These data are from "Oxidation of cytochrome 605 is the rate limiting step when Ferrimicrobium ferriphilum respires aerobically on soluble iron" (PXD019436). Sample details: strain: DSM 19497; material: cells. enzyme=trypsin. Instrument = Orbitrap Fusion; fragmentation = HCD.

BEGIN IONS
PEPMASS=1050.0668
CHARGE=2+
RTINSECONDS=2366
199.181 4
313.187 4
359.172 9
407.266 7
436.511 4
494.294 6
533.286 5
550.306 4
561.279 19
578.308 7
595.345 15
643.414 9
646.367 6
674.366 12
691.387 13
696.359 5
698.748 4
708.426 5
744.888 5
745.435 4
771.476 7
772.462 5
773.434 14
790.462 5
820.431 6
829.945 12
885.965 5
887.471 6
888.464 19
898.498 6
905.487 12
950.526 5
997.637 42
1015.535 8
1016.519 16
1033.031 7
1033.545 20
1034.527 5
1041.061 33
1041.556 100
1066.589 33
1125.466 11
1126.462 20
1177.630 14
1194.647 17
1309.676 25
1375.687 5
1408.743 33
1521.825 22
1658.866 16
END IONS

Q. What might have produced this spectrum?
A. QALQHLVDQPAW[+3.9949]ITSFLK
Match confidence: highly likely, 90%

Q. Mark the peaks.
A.
* 313.187 = b3
* 359.172 = internal-PAW[+3.9949]
* 407.266 = y3
* 494.294 = y4
* 550.306 = a5
* 561.279 = b5-NH3
* 578.308 = b5
* 595.345 = y5
* 674.366 = b6-NH3
* 691.387 = b6
* 696.359 = b12++
* 708.426 = y6
* 773.434 = b7-NH3
* 790.462 = b7
* 829.945 = y14++
* 887.471 = b8-H2O
* 888.464 = b8-NH3
* 898.498 = y7
* 905.487 = b8
* 950.526 = y16++
* 1015.535 = b9-H2O
* 1016.519 = b9-NH3
* 1033.545 = b9
* 1041.061 = prec-H2O++
* 1041.556 = prec-NH3++
* 1066.589 = y9
* 1177.630 = y10-NH3
* 1194.647 = y10
* 1309.676 = y11
* 1408.743 = y12
* 1521.825 = y13
* 1658.866 = y14